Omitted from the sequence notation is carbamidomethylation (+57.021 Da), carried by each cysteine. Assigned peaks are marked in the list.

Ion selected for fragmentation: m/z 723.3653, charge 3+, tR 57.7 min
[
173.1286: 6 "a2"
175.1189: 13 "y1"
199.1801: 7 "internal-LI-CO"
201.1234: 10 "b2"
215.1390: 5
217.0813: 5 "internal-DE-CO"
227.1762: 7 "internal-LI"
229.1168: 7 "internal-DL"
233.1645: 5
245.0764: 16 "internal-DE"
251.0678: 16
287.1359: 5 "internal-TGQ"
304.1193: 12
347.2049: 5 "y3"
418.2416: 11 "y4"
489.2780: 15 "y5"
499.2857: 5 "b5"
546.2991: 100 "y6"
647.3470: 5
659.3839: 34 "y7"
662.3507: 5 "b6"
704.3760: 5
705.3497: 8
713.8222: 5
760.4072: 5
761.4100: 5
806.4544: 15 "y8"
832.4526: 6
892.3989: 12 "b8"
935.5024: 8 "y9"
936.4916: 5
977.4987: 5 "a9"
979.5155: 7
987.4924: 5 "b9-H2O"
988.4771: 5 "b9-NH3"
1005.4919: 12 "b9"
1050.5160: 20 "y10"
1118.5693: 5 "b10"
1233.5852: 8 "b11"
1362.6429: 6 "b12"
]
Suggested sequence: VTGQLYDDLIDEFIGAATAR
Estimated confidence: secure, 99%
Could also be: none found
PTMs: none
Molecular formula: C96H150N24O33
Calculated monoisotopic mass: 2167.0797 Da
Precursor error: -2.6 ppm
Intensity explained: 80%
Backbone bonds with an ion: 14 of 19
Neutral mass: 2167.074 Da
Order not shown by the fragments: V1-T2, G3-L5, T18-A19

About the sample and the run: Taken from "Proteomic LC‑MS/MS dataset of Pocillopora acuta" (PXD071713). The origin of the sample is Pocillopora acuta. Conditions of this sample: material: whole larvae (pool of 10); time: stage 4 settler. The digesting enzyme was trypsin. Data were collected with HCD fragmentation on Q Exactive HF.